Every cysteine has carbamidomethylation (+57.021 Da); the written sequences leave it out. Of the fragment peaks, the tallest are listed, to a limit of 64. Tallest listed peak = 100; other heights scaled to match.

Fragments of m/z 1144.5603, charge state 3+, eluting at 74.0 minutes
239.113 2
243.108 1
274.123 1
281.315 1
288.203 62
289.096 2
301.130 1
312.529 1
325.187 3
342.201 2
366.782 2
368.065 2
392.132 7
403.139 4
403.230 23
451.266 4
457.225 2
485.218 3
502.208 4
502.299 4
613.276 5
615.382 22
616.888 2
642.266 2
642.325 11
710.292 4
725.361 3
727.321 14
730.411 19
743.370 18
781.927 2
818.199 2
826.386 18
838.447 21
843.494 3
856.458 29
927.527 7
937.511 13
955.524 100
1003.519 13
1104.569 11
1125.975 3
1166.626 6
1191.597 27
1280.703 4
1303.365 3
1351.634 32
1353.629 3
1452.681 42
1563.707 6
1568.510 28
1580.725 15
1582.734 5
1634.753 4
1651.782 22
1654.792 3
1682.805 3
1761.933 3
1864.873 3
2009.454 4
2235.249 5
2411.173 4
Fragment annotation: 239.113 [int(HT)], 243.108 [int(QN)], 274.123 [int(LC)], 288.203 [y_2], 289.096 [int(CQ)], 301.130 [int(YH)], 325.187 [int(PNL)], 342.201 [b_3], 403.139 [int(CQN)], 403.230 [y_3], 451.266 [int(HTLV)], 485.218 [int(PNLC)], 502.208 [int(CQNV)], 502.299 [y_4], 613.276 [int(PNLCQ)], 615.382 [y_5], 642.325 [b_5], 725.361 [b_6-H2O], 727.321 [int(PNLCQN)], 730.411 [y_6], 743.370 [b_6], 826.386 [y_14^2], 838.447 [b_7-H2O], 843.494 [y_7], 856.458 [b_7], 927.527 [a_8], 937.511 [b_8-H2O], 955.524 [b_8], 1003.519 [y_8], 1104.569 [y_9], 1166.626 [b_10], 1191.597 [y_10], 1351.634 [y_11], 1452.681 [y_12], 1563.707 [y_13-NH3], 1580.725 [y_13], 1634.753 [y_14-NH3], 1651.782 [y_14], 1864.873 [y_16], 2411.173 [b_21-H2O]
Best candidate: DLIYHTLVPNLCQNVAQTCSTCIDLVDLR
Assignment confidence: confident
Molecular formula: C146H239N41O48S3; Error: -2.7 ppm; Explained intensity: 87%; Bonds covered: 20 of 28; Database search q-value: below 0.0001; Precursor neutral mass: 3430.659 Da; Residues the ladder does not order: D1-I3, Y4-H5, P9-N10, L11-Q13, N14-V15, L28-R29

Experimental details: The biological material was derived from Schistosoma mansoni. Sample conditions: material: esophageal fragment; time: adult, 45 days after mouse infection. Peptides were produced with trypsin as the protease.